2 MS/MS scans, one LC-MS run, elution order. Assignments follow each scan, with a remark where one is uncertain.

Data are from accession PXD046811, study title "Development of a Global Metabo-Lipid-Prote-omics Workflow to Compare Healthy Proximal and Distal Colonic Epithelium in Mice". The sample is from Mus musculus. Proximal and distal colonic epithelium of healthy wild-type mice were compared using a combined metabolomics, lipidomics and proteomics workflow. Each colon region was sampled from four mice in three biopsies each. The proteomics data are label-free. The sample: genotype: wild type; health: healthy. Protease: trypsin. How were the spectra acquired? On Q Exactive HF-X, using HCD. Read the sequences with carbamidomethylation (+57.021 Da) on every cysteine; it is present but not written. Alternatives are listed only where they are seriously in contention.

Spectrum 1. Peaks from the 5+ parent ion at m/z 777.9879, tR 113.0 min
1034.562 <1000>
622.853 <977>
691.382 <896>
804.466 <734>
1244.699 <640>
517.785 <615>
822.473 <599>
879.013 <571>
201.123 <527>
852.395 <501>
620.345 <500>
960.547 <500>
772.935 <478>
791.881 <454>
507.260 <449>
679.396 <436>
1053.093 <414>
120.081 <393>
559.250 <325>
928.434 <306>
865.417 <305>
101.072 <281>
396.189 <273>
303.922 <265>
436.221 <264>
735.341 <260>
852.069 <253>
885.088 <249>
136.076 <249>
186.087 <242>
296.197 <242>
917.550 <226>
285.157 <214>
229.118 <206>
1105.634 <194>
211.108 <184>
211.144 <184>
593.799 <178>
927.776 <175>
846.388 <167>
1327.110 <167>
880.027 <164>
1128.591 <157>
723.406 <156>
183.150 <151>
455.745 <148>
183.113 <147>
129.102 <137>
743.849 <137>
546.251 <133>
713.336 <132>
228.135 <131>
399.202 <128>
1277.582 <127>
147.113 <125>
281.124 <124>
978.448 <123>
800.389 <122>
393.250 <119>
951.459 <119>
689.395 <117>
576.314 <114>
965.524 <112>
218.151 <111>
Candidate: unidentified

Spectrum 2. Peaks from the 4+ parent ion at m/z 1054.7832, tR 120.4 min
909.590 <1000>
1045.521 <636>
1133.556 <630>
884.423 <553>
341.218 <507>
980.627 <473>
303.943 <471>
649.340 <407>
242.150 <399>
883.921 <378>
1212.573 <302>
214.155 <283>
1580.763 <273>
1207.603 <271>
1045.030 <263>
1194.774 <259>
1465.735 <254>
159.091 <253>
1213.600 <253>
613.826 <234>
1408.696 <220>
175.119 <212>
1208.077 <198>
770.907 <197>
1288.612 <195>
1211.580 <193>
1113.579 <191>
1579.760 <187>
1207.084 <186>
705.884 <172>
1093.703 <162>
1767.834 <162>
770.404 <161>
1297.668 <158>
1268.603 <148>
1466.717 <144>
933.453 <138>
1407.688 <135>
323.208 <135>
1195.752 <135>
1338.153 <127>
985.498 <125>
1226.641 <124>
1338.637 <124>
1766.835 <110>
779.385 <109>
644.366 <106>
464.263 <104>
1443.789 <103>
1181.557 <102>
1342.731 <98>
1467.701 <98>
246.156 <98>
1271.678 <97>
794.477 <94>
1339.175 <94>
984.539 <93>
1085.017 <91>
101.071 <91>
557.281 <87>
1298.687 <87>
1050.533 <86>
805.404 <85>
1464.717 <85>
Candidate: TDTWPKDVGILALEVYFPAQYVDQTDLEKFNNVEAGK isolated at M+2 (0.90)
Calculated mass: 4213.0896 Da
Protein's organism: Mus musculus
What each peak is:
1133.556 → y20++
649.340 → b12++
159.091 → immonium W
613.826 → b11++
770.907 → b14++ isotope
1288.612 → y22++
1207.084 → y21++
705.884 → b13++
770.404 → b14++
1297.668 → b12+
1338.153 → y23++
1226.641 → b11+
1085.017 → y19++
101.071 → immonium Q
557.281 → b10++
1050.533 → b19-NH3++
1464.717 → y13+